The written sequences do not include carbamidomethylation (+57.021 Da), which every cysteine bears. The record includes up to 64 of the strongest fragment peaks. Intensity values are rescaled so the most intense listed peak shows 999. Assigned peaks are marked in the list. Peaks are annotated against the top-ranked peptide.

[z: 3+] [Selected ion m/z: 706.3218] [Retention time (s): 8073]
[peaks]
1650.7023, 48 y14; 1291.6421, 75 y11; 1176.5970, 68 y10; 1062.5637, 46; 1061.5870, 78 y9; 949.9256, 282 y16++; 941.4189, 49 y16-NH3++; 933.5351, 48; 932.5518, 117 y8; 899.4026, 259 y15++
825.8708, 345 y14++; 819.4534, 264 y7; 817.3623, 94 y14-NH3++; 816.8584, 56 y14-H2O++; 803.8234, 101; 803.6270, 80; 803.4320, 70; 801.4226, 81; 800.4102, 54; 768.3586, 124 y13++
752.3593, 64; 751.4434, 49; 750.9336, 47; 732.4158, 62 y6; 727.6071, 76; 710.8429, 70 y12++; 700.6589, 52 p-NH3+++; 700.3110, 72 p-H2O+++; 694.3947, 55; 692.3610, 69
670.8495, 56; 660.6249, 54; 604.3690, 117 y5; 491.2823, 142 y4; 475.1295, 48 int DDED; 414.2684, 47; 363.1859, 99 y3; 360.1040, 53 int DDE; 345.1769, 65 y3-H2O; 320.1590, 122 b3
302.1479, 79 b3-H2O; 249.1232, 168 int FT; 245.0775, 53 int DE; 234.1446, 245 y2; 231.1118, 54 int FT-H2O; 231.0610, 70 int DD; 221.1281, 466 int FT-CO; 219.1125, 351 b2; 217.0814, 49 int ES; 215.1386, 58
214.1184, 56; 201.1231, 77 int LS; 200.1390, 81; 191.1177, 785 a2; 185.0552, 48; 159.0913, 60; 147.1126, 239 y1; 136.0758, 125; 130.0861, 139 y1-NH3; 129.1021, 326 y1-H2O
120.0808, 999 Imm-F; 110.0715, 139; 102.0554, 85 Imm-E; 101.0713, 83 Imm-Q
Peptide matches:
1. AFTFDDEDDELSQLKESK (prob. 99%)
Elemental formula: C91H137N21O37
Error: -2.3 ppm
Matched intensity: 82%
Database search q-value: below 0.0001
Protein's organism: Homo sapiens
Measured neutral mass: 2115.944 Da

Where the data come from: Organism(s): Homo sapiens. The sample: material: brain; extract: sarkosyl-insoluble fraction; clinical group: Parkinson's disease; method: label-free LC-MS/MS, Q Exactive Plus. Protein digestion was performed with trypsin. Which fragmentation method? HCD.